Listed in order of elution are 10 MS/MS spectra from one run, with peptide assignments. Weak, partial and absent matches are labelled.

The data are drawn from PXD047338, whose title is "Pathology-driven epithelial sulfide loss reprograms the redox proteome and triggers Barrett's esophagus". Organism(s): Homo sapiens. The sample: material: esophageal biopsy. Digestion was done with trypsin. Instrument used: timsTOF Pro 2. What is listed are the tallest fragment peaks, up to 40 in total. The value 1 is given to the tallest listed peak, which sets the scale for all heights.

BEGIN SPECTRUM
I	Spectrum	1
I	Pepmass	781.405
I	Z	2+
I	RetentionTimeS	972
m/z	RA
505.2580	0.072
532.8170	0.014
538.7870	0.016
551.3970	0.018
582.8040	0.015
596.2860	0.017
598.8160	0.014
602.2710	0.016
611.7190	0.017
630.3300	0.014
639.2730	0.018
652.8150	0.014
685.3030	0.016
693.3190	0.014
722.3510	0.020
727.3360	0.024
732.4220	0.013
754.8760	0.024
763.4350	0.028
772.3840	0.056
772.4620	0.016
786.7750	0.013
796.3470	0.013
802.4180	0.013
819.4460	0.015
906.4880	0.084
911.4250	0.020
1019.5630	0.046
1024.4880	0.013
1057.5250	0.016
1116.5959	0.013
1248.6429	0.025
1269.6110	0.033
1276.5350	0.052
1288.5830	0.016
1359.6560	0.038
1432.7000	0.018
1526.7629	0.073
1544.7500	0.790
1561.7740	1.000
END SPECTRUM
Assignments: 505.26 is y4, 639.27 is b6-NH3, 732.42 is y6, 772.38 is p-H2O^2+, 802.42 is y7-NH3, 819.45 is y7, 906.49 is y8, 911.43 is b9-H2O, 1019.56 is y9, 1057.53 is b10, 1116.60 is y10-NH3, 1248.64 is y11, 1269.61 is b12-H2O, 1359.66 is y12-NH3, 1561.77 is p
Match: QGQDNLSSVKETQK
Conf.: probable

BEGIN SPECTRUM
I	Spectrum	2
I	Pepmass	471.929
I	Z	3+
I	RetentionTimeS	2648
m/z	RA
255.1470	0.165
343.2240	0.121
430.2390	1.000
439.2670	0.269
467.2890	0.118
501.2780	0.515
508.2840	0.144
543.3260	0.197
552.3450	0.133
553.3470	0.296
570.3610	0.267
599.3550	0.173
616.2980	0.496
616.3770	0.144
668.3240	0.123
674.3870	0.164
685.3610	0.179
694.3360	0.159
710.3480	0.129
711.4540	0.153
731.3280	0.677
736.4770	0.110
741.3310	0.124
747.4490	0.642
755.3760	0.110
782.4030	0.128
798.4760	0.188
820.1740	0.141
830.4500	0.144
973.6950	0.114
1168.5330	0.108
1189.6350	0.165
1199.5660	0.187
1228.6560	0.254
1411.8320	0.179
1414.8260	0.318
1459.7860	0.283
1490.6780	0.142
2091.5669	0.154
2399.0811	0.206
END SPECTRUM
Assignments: 255.15 is y2-NH3, 430.24 is y4, 501.28 is y5, 552.35 is b5-H2O, 570.36 is b5, 616.30 is y6, 731.33 is y7, 798.48 is b7
Match: LKNITLDDASAPR
Conf.: probable

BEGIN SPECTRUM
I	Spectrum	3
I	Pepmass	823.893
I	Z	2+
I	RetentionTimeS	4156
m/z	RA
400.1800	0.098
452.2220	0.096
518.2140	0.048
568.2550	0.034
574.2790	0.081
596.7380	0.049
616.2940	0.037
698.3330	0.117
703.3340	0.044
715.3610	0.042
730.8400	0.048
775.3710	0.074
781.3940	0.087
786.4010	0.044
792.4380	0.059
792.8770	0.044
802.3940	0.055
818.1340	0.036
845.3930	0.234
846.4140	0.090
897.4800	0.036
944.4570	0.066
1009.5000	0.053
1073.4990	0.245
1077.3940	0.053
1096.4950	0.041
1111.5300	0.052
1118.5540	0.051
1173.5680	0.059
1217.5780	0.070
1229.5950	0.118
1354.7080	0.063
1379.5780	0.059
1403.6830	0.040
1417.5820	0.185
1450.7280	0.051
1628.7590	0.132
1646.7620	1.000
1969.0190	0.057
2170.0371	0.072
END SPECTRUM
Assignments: 400.18 is b5-H2O, 452.22 is y3, 574.28 is b7, 698.33 is y5, 703.33 is b8, 730.84 is y13^2+, 781.39 is y6-CH4SO, 802.39 is b9, 845.39 is y6, 944.46 is y7, 1009.50 is y8-CH4SO, 1073.50 is y8, 1096.50 is b11, 1229.60 is y10, 1403.68 is y12
Match: VSGSSGVEVFM[Oxidation]VYNR
Conf.: secure

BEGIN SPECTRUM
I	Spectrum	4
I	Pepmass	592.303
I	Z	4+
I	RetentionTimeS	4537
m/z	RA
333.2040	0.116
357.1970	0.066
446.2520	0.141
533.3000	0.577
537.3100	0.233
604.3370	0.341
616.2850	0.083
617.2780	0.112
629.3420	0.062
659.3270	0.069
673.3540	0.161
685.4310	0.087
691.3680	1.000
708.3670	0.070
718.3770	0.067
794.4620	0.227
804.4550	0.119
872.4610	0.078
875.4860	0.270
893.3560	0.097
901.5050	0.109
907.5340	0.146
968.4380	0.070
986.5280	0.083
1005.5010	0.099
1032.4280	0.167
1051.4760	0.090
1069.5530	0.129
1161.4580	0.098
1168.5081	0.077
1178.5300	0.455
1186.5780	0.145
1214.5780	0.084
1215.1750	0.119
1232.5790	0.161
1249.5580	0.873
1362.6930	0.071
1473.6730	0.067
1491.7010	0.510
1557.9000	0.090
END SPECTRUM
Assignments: 533.30 is y5, 604.34 is y6, 616.29 is b11-H2O^2+, 673.35 is y7-H2O, 691.37 is y7, 804.46 is y8, 875.49 is y9, 986.53 is y10-H2O, 1005.50 is y19^2+, 1178.53 is b10, 1249.56 is b11, 1473.67 is b13-H2O, 1491.70 is b13
Match: KVEKDTM[Oxidation]SDQALEALSASLGTR
Conf.: probable

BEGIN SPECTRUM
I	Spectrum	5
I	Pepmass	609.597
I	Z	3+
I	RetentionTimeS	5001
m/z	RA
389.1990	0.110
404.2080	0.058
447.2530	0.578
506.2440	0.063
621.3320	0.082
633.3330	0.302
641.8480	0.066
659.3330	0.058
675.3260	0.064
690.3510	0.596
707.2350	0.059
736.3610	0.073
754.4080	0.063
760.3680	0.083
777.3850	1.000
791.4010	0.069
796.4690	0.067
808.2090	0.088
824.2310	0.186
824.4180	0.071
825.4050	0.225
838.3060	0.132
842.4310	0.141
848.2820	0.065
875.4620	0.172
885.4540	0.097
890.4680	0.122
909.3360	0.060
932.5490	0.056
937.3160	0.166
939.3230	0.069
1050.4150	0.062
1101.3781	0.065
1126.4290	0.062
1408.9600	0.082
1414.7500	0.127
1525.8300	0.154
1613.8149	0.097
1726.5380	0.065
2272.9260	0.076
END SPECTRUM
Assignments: 389.20 is y7^2+, 690.35 is y6, 760.37 is y7-NH3, 777.39 is y7, 1050.42 is b9
Match: EATSVYHDM[Oxidation]SIDSPMK
Conf.: uncertain

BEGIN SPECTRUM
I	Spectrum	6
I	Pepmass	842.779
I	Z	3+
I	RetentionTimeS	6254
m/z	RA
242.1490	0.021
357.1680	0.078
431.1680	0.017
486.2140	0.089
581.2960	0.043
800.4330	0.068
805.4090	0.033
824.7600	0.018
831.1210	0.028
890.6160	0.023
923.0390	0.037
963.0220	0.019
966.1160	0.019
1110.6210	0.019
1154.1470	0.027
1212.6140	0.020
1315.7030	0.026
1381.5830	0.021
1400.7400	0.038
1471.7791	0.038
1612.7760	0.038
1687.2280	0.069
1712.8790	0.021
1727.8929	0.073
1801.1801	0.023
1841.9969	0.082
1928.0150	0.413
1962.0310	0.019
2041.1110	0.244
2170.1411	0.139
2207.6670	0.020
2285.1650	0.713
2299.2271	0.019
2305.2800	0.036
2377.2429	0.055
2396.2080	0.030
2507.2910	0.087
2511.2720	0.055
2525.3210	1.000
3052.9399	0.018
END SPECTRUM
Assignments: 242.15 is b2, 486.21 is b4, 581.30 is b5-H2O, 800.43 is y13^2+, 1400.74 is y11, 1471.78 is y12, 1727.89 is y14, 1928.02 is y16, 2041.11 is y17, 2170.14 is y18, 2285.17 is y19, 2396.21 is y20-NH3
Match: LQDEISLQQAELQSLREELQR
Conf.: probable

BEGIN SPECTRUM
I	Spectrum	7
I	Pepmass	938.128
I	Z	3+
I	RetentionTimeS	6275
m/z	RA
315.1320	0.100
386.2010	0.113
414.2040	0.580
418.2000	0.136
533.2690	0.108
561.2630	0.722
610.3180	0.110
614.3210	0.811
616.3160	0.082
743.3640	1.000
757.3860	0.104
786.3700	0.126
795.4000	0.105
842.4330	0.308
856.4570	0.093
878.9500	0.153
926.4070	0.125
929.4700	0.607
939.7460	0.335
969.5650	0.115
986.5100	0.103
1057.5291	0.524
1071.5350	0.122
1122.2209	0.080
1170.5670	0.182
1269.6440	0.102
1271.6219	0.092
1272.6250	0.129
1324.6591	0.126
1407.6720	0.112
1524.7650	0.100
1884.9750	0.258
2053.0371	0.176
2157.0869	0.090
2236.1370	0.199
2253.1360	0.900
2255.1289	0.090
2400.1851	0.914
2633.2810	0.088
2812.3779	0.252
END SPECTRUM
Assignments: 315.13 is b3, 386.20 is a4, 414.20 is b4, 418.20 is y3, 533.27 is a5, 561.26 is b5, 614.32 is y5, 743.36 is y6, 786.37 is b7, 842.43 is y7, 929.47 is y8, 1057.53 is y9, 1271.62 is y11, 1272.63 is y11 13C, 1524.77 is b15-NH3, 2053.04 is b20-NH3
Match: DQAVFPQNGLVVSSVDVQSVEPVDQR
Conf.: probable

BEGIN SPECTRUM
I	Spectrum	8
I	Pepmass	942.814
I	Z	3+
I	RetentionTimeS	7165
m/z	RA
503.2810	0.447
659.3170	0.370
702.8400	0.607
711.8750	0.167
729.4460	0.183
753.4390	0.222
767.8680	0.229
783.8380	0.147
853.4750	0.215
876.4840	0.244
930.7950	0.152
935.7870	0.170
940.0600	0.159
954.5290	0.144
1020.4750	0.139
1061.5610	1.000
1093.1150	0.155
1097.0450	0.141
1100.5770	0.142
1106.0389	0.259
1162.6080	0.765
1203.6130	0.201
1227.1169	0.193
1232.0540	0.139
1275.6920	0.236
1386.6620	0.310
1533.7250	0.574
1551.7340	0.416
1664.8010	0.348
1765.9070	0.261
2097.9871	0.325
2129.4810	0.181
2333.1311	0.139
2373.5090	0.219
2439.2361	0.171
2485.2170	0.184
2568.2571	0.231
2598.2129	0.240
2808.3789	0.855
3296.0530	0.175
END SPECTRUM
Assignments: 503.28 is y4, 659.32 is b13^2+, 702.84 is b14^2+, 711.88 is y12^2+, 729.45 is y6, 767.87 is b15-NH3^2+, 853.48 is b9, 876.48 is y7, 954.53 is b10, 1061.56 is y9, 1097.05 is b21-H2O^2+, 1106.04 is b21^2+, 1162.61 is y10, 1275.69 is y11, 1386.66 is b14-H2O, 1533.73 is b15-H2O, 1551.73 is b15, 1664.80 is b16, 2097.99 is b20
Match: RGPTGVIATTM[Oxidation]TDSFLTGQM[Oxidation]LLQDLK
Conf.: probable

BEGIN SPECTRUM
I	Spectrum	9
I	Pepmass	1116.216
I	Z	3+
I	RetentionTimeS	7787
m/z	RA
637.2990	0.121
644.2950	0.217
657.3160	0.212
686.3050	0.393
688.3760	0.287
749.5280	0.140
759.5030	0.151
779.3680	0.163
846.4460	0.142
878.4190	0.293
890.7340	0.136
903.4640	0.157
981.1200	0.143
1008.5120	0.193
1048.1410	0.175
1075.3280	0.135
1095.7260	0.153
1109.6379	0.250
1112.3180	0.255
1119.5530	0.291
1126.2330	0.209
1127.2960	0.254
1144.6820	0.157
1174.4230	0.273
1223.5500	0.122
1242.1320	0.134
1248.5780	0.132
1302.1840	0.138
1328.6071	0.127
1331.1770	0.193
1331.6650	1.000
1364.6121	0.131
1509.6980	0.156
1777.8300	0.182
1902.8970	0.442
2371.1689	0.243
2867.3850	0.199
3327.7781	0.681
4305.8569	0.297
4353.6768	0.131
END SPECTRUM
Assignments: 657.32 is y13-H2O^2+, 686.31 is b6, 688.38 is y6, 846.45 is y8, 903.46 is y9, 1331.18 is y25^2+, 1331.67 is y13, 1902.90 is b17
Match: TEWTPAPGPVDAYEIQFIPTTEGASPPFTAR
Conf.: uncertain

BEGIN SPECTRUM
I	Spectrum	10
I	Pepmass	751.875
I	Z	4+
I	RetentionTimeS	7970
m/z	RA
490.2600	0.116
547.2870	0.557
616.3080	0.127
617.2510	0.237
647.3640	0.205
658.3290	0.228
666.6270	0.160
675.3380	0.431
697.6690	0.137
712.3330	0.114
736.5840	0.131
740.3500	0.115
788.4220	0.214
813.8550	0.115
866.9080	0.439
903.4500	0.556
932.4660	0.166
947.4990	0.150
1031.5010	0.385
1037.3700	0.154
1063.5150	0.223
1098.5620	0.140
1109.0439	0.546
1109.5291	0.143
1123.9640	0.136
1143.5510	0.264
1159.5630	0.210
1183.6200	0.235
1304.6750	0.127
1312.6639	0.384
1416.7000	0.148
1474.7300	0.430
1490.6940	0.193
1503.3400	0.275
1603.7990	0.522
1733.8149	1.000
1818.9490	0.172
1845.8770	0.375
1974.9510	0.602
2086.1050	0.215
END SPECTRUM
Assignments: 490.26 is y4, 547.29 is y5, 675.34 is y6, 788.42 is y7, 866.91 is b14^2+, 903.45 is y8, 932.47 is b8-H2O, 1031.50 is y9, 1109.04 is b18^2+, 1159.56 is y10, 1474.73 is b12, 1603.80 is b13, 1845.88 is b15
Match: M[Oxidation]KGKDNFLFITYEELQQDLQGSVER
Conf.: probable